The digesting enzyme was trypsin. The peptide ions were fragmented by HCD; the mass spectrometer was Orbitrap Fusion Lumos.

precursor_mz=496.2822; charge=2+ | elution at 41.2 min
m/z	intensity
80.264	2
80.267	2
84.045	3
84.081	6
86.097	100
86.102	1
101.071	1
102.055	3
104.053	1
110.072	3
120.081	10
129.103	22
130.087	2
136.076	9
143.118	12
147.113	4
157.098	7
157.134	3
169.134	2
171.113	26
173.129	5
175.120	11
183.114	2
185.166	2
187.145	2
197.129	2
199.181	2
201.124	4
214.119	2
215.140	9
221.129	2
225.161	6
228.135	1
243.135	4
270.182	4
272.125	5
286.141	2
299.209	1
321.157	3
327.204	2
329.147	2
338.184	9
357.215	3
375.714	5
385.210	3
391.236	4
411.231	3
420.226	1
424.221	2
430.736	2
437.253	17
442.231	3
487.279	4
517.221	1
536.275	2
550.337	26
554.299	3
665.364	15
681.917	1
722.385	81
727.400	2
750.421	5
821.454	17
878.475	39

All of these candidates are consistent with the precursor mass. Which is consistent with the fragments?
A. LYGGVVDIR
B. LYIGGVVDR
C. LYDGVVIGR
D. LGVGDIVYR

(D)
The b and y ion matches total 2 for A, 2 for B, 2 for C and 13 for D.

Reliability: 99%
Matched peaks: y1 (175.120); y2 (338.184); y3 (437.253); y4 (550.337); y5 (665.364); y6 (722.385); y7 (821.454); y7++ (411.231); y8 (878.475); b2 (171.113); b3 (270.182); b4 (327.204); b5 (442.231); y2-NH3 (321.157); y3-NH3 (420.226); y8-H2O++ (430.736); b5-H2O (424.221); a2 (143.118); a4 (299.209); parent-H2O++ (487.279); GV-CO internal (129.103); GV internal (157.098); GVG internal (214.119); VGD internal (272.125); GDI internal (286.141); GVGD internal (329.147); VGDI internal (385.210); immonium L/I (86.097); immonium Y (136.076)